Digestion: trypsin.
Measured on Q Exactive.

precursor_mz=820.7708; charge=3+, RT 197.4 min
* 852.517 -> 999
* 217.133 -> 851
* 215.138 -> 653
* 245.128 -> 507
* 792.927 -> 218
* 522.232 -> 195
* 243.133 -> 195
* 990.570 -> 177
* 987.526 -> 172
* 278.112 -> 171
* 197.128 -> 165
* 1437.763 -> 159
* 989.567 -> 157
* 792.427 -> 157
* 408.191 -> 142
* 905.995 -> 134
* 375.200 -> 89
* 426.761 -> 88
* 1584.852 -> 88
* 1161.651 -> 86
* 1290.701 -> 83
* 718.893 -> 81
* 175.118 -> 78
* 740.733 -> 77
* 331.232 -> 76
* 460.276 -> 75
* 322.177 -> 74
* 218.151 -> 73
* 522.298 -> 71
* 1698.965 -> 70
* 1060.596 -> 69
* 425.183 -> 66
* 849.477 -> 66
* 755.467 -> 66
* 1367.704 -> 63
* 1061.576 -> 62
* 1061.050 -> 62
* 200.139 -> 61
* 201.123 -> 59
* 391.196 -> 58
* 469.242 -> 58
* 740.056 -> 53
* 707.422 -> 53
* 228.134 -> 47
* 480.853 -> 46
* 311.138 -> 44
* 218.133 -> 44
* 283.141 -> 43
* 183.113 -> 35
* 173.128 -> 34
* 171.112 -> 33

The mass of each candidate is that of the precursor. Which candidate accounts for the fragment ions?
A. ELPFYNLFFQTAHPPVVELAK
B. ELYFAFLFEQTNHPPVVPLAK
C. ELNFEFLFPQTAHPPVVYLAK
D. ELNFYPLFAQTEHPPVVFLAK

Answer A: ELPFYNLFFQTAHPPVVELAK. Matched b and y ions by option: 15 for A, 3 for B, 3 for C and 5 for D.

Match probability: 99%
Interpreted peaks: internal PV (197.128) | y2-H2O (200.139) | y2-NH3 (201.123) | a2 (215.138) | internal PF-CO (217.133) | y2 (218.151) | internal NL (228.134) | b2 (243.133) | internal PF (245.128) | internal YN (278.112) | internal FY-CO (283.141) | internal FY (311.138) | b3-H2O (322.177) | y3 (331.232) | internal NLF (375.200) | internal YNL (391.196) | internal PFY (408.191) | internal FYN (425.183) | y8(2+) (426.761) | y4 (460.276) | b4-H2O (469.242) | internal PFYN (522.232) | y10-NH3(2+) (522.298) | y13(2+) (718.893) | y19(3+) (740.056) | y7 (755.467) | y14(2+) (792.427) | y14(2+) iso1 (792.927) | y8 (852.517) | y16(2+) (905.995) | y17(2+) (987.526) | y9 (989.567) | y9 iso1 (990.570) | y10 (1060.596) | y18(2+) (1061.050) | y11 (1161.651)